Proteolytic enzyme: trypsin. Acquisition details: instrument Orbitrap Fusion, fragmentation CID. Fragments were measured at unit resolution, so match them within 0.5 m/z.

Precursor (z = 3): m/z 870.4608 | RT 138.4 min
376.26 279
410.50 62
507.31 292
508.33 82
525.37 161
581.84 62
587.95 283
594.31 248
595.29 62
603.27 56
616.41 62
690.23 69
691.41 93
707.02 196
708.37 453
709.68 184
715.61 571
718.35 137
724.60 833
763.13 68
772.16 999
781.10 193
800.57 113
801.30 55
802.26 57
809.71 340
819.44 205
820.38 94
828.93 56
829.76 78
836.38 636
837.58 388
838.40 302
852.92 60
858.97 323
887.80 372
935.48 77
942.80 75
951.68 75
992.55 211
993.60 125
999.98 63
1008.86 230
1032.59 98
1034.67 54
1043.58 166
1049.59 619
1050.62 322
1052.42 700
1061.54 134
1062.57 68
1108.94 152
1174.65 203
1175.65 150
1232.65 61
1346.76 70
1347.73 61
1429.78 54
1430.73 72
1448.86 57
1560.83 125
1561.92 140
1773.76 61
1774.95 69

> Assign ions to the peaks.
772.16 -> b12-H2O(2+), 724.60 -> b11(2+), 1052.42 -> b18(2+), 836.38 -> y5, 1049.59 -> y8, 715.61 -> b11-H2O(2+), 708.37 -> y4, 837.58 -> y5 M+1, 887.80 -> b15(2+), 809.71 -> b13(2+), 1050.62 -> y8 M+1, 507.31 -> y2, 587.95 -> b8(2+), 376.26 -> y1, 594.31 -> y3, 1008.86 -> b17(2+), 992.55 -> y7, 819.44 -> y5-NH3, 1174.65 -> b8, 781.10 -> b12(2+), 525.37 -> y8(2+), 1175.65 -> b8 M+1, 1561.92 -> b12 M+1, 718.35 -> b4 or y12(2+), 1061.54 -> b7, 1560.83 -> b12, 993.60 -> y7 M+1, 800.57 -> b13-H2O(2+), 1032.59 -> y8-NH3, 820.38 -> y5-NH3 M+1, 691.41 -> y4-NH3, 508.33 -> y2 M+1, 935.48 -> y6, 951.68 -> b16(2+), 1430.73 -> b11-NH3, 1346.76 -> b10, 1774.95 -> b15 M+1, 1062.57 -> b7 M+1, 595.29 -> y3 M+1, 616.41 -> b9(2+), 581.84 -> y9(2+), 1347.73 -> b10 M+1, 1773.76 -> b15, 828.93 -> b14-H2O(2+), 603.27 -> b3, 1429.78 -> b11-H2O

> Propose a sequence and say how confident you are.
[TMT6plex]-IFLDNDNLGDTLGGVQNSMK[TMT6plex]
Reliability: almost certain, 99%
Competing matches: none close

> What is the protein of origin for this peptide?
Alpha-actinin A (PAPYR_10900, A0ABQ8U4V7), residues 444 to 463.

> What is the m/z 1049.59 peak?
Identity of m/z 1049.59: y8 - the last 8 residues (GGVQNSMK), charge 1+.

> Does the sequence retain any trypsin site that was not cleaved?
Zero.

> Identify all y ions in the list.
y1, y2, y3, y4, y5, y6, y7, y8 and y9.